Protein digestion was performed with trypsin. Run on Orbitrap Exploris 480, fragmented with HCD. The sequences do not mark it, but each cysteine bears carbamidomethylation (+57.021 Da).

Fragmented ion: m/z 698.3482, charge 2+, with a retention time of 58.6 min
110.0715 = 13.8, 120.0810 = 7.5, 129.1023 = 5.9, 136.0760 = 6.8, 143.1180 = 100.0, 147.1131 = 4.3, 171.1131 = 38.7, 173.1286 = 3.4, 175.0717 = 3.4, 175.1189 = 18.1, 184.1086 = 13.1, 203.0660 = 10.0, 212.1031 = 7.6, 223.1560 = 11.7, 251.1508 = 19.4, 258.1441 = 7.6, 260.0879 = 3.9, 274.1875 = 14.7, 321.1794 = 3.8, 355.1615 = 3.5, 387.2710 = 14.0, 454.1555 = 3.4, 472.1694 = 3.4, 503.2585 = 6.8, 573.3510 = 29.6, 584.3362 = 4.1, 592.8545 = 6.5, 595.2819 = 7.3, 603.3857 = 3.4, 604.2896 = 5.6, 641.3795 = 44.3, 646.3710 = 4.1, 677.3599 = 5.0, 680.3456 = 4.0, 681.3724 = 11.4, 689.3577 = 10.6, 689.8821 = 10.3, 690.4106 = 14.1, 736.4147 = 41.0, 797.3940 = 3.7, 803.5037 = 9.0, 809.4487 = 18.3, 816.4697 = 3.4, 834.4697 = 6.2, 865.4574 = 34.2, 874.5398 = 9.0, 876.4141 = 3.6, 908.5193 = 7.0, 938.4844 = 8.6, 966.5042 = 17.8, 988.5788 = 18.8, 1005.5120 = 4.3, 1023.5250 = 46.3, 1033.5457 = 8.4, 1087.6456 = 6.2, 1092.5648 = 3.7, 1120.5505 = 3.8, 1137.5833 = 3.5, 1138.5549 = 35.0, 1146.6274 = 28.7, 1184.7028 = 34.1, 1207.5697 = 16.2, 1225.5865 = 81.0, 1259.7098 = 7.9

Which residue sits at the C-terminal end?
Arginine (R)

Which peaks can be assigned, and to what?
136.0760	imm(Y)
143.1180	a2
171.1131	b2
175.0717	int(SD-CO)
175.1189	y1
203.0660	int(SD)
258.1441	b3
260.0879	int(SDG)
274.1875	y2
355.1615	b4-H2O
387.2710	y3
503.2585	y8-H2O++
573.3510	y4
604.2896	y10-H2O++
736.4147	y5
865.4574	y6
966.5042	y7
1005.5120	y8-H2O
1023.5250	y8
1120.5505	y9-H2O
1138.5549	y9
1207.5697	y10-H2O
1225.5865	y10

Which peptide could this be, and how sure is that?
GISDGTEYWIVR, 0.99